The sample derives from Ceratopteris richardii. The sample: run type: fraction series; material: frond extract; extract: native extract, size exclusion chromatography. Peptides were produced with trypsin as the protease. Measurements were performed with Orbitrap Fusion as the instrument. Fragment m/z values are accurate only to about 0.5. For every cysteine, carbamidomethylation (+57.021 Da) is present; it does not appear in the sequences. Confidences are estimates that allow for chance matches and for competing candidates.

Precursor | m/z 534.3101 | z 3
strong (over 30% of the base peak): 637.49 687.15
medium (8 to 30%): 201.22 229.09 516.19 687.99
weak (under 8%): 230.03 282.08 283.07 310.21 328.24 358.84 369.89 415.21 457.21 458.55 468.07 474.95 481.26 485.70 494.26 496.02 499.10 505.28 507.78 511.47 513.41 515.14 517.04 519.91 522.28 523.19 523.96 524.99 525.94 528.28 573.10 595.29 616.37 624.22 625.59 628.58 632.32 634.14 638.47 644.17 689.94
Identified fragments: 573.10 [y(10)(2+)], 637.49 [y(11)(2+) +E], 687.15 [y(12)(2+) +V], 229.09 [b(2) +DL], 328.24 [b(3) +V], 528.28 [b(5) +EA], 201.22 [a(2)]
Potential peptides:
* DLVEAIQTLETLKK (prob. 0.90)
Mods: none
Molecular formula: C71H125N17O24
Monoisotopic mass: 1599.9083 Da
Cleavages seen: 4 of 13
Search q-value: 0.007
From protein: Plant heme peroxidase family profile domain-containing protein (KP509_09G055900, A0A8T2U0F1)
Location: 162-175